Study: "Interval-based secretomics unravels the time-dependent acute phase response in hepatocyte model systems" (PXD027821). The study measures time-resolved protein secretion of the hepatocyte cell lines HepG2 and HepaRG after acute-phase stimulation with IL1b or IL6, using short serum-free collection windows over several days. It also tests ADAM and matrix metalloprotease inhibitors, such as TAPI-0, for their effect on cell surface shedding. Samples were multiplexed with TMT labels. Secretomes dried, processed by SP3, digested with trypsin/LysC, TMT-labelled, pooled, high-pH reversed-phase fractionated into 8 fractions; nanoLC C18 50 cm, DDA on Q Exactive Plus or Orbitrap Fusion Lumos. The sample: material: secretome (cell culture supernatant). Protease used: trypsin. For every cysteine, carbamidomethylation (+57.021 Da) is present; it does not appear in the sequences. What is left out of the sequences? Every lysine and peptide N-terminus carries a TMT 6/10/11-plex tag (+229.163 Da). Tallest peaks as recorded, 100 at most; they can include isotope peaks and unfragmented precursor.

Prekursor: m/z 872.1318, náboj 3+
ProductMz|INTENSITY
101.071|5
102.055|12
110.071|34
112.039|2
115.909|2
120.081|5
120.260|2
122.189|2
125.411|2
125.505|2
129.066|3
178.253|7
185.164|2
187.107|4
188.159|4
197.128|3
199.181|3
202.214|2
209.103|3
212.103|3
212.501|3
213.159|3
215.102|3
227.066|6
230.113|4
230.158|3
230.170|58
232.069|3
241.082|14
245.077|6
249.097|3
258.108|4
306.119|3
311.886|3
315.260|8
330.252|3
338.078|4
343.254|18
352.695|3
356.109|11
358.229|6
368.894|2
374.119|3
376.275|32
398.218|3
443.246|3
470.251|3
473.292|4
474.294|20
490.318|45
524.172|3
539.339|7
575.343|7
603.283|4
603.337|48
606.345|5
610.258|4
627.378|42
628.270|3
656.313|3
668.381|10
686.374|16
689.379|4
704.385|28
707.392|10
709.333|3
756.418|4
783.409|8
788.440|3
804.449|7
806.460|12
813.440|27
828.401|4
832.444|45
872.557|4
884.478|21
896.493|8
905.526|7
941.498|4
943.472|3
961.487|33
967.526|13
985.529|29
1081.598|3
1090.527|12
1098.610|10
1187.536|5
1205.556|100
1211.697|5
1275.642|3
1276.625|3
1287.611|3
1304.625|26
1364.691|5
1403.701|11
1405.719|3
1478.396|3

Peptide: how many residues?
19 amino acid residues.

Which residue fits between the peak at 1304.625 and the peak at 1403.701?
The spacing of 99.076 matches valine (V), whose residue mass is 99.068.

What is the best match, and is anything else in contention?
LMETQEEDVVLLTAGEHNK
Confidence: very strong

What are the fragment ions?
1205.556: b8, 230.170: cleaved tag, 603.337: b3, 832.444: b5, 490.318: y2, 627.378: y3, 110.071: immonium H, 961.487: b6, 376.275: y1, 985.529: y7, 704.385: b4, 813.440: y5, 1304.625: b9, 884.478: y6, 474.294: b2, 343.254: b1, 686.374: b4-H2O, 102.055: immonium E, 1090.527: b7, 1403.701: b10, 356.109: internal-EED-H2O, 1098.610: y8, 315.260: a1, 804.449: a5, 575.343: a3, 245.077: internal-ED, 227.066: internal-ED-H2O, 1211.697: y9, 1187.536: b8-H2O, 101.071: immonium Q, 606.345: y9++, 756.418: y4, 258.108: internal-QE, 187.107: internal-DV-CO, 230.113: internal-TQ, 473.292: y2-NH3, 129.066: internal-AG, 374.119: internal-EED, 943.472: b6-H2O, 213.159: internal-VL, 215.102: internal-DV, 1276.625: a9, 398.218: y5-H2O++, 212.103: internal-TQ-H2O, 185.164: internal-VL-CO

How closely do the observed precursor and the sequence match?
The m/z calculates to 872.1315, so the error is +0.4 ppm.

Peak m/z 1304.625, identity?
The peak at m/z 1304.625 is b9: the first 9 residues (LMETQEEDV), charge 1+.